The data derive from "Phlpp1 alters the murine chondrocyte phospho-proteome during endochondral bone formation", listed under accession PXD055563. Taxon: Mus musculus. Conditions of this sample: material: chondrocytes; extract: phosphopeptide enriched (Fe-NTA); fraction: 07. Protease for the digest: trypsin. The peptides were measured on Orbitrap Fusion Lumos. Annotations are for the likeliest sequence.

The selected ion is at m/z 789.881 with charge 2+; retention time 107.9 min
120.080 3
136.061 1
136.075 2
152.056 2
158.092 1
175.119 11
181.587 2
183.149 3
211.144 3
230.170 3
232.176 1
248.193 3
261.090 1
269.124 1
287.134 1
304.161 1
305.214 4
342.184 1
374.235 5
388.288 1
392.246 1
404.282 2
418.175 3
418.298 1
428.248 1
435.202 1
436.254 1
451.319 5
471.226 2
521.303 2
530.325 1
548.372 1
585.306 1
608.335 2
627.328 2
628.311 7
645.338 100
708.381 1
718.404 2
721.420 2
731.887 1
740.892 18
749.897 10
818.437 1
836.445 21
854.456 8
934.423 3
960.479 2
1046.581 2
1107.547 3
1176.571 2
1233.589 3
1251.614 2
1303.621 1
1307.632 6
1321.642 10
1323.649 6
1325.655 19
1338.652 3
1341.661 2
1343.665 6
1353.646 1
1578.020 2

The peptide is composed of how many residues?
It contains 10 residues.

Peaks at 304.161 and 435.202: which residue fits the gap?
For a gap of 131.041, the match is methionine (M), with residue mass 131.040.

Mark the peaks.
- 175.119: y1 +R
- 304.161: y2 +E
- 435.202: y3 +M
- 645.338: y5 +PL
- 960.479: y8 +SLD
- 1107.547: y9 +F
- 934.423: b5
- 158.092: y1-NH3
- 287.134: y2-NH3
- 418.175: y3-NH3
- 627.328: y5-H2O
- 628.311: y5-NH3
- 521.303: b2-H3PO4
- 608.335: b3-H3PO4
- 721.420: b4-H3PO4
- 836.445: b5-H3PO4
- 1046.581: b7-H3PO4
- 740.892: parent-H3PO4(2+)
- 183.149: int PL-CO
- 211.144: int PL
- 261.090: int ME
- 342.184: int PLM
- 471.226: int PLME
- 120.080: immonium F
- 305.214: tag ion

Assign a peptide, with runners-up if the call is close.
- [TMTpro]-S[Phospho]FSLDPLMER	0.98

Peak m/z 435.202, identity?
Identity of m/z 435.202: y3 - the last 3 residues (MER), charge 1+.

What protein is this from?
Tensin-2 (Tns2, Q8CGB6), residues 118 to 127.

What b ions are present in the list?
b5.